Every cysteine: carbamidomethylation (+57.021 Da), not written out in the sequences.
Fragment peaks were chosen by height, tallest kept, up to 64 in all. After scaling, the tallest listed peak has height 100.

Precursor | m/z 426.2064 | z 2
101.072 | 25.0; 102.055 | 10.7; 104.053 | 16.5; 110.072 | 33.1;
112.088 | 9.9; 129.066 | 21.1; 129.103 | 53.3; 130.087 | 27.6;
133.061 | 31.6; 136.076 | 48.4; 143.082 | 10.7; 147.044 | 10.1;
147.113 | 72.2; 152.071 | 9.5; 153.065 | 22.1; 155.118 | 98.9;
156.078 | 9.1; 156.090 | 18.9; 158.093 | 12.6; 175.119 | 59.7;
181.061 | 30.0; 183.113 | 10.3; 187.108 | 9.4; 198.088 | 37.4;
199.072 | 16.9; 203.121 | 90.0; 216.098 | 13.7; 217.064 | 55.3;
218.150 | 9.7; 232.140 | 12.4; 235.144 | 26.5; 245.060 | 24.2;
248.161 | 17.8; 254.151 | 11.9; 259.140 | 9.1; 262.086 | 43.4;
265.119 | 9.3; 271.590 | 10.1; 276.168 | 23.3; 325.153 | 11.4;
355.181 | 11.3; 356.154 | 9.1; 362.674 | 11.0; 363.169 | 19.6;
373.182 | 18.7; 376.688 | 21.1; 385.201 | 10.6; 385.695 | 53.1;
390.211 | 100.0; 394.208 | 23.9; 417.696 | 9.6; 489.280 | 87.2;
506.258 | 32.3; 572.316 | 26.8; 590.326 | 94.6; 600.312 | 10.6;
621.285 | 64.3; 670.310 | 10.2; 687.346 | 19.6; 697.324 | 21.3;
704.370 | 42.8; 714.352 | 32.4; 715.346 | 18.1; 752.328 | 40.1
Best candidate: M[Oxidation]NTVNTR
Reliability: 99%
Close rivals: -
Modifications: oxidation on M1; Explained intensity: 35%
Peak assignments: [(104.053, "M immonium"), (112.088, "R-NH3 immonium"), (158.093, "y1-NH3"), (175.119, "y1"), (198.088, "b2-CH4SO"), (245.060, "b2-NH3"), (259.140, "y2-NH3"), (262.086, "b2"), (276.168, "y2"), (373.182, "y3-NH3"), (390.211, "y3"), (394.208, "prec-CH4SO^2"), (417.696, "prec-NH3^2"), (489.280, "y4"), (572.316, "y5-H2O"), (590.326, "y5"), (687.346, "y6-NH3"), (704.370, "y6")]

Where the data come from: Enzyme used for proteolysis: trypsin. Instrument: Q Exactive HF; fragmentation: HCD.